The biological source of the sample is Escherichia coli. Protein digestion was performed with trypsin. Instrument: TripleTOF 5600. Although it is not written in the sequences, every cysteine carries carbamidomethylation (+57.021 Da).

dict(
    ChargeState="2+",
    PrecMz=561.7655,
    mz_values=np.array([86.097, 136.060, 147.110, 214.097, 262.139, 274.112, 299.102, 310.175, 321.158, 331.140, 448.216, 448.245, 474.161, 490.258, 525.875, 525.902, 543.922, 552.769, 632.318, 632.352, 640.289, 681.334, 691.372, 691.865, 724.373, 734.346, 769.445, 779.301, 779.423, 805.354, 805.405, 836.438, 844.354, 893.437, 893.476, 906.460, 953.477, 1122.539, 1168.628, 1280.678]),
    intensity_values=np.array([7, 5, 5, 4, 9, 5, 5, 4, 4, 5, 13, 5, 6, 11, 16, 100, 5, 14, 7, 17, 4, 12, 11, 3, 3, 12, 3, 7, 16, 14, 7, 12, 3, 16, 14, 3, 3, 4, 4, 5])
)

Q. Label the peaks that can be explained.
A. 147.110 y_1; 262.139 y_2; 448.216 y_3; 632.352 y_5; 779.423 y_6; 836.438 y_7; 893.437 y_8; 474.161 b_5-NH3; 844.354 b_8-NH3; 552.769 p-H2O^2+; 86.097 L/I immonium

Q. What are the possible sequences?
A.
- DNGGFALWDK 0.99

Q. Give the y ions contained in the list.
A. y1, y2, y3, y5, y6, y7 and y8.

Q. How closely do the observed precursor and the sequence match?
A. The calculated value is m/z 561.7644, and the resulting error is +2.0 ppm.

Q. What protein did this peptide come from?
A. Alpha-2-macroglobulin (yfhM, P76578), residues 1236 to 1245.

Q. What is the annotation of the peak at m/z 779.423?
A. The signal at m/z 779.423 corresponds to y_6, namely the last 6 residues (FALWDK), charge 1+.